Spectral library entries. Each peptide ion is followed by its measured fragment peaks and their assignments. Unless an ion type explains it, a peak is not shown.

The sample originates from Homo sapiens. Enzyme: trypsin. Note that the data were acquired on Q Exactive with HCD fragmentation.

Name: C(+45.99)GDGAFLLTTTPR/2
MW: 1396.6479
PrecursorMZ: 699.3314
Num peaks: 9
120.081 79 Imm-F
175.120 29 y1
272.172 23 y2
322.052 24 b3
474.266 19 y4
575.317 89 y5
688.401 100 y6
801.484 73 y7
948.555 96 y8
Probability correct: 0.99

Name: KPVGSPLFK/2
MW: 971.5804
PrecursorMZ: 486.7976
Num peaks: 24
70.066 45 Imm-P
72.081 6 Imm-V
84.081 100 Imm-K-NH3
86.097 21 Imm-L/I
101.107 10 a1
120.081 16 Imm-F
129.102 50 y1-H2O
130.086 11 y1-NH3
147.112 25 y1
169.133 13 internal-PV-CO
197.128 6 internal-PV
226.153 6 b2
276.171 3 y2-H2O
294.179 9 y2
307.212 4 b3-H2O
422.749 21 y8^2
477.794 6 precursor-H2O^2
478.288 14 precursor-NH3^2
504.318 9 y4
648.370 16 y6
679.412 7 b7
747.443 12 y7
826.481 6 b8
844.490 29 y8
Probability correct: 0.99